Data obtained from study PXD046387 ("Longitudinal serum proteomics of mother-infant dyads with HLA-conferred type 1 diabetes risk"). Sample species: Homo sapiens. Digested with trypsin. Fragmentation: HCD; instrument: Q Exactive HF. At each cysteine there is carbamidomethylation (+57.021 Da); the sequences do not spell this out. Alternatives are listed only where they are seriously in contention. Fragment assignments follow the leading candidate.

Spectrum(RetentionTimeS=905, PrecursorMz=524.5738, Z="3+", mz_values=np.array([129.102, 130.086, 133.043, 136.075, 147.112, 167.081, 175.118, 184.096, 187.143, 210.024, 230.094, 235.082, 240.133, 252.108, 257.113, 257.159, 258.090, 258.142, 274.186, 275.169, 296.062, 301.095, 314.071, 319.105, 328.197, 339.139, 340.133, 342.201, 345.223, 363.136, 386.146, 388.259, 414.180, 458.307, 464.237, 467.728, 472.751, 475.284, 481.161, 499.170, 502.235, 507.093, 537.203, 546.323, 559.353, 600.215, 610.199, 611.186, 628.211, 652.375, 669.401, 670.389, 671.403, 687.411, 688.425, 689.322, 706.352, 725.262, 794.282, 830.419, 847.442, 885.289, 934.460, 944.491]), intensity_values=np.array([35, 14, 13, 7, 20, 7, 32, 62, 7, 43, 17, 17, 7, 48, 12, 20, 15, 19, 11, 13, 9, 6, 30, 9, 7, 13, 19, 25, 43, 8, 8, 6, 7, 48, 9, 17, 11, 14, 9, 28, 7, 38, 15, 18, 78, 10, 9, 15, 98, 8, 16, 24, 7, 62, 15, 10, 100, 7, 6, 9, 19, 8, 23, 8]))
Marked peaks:
b5: 628.21
y5: 559.35
y6: 687.41
b2: 252.11
y4: 458.31
y3: 345.22
y1: 175.12
b4: 499.17
y6-NH3: 670.39
y2-NH3: 257.16
y7: 847.44
int(PC-CO): 230.09
b2-NH3: 235.08
y6-H2O: 669.40
int(PC): 258.09
b5-NH3: 611.19
b3: 339.14
immonium C(cam): 133.04
y2: 274.19
y8++: 472.75
a5: 600.22
y7-NH3: 830.42
b4-H2O: 481.16
y8-NH3++: 464.24
b5-H2O: 610.20
y8: 944.49
int(PCQ): 386.15
b7: 885.29
b6++: 363.14
b6: 725.26
y3-NH3: 328.20
First choice: NHSCEPCQTLAVR (99%)
Modifications: only the fixed ones | Monoisotopic mass: 1570.6980 Da | Share of listed intensity explained: 53% | Backbone bonds with an ion: 11 of 12 | Protein: Coagulation factor XII (F12, P00748)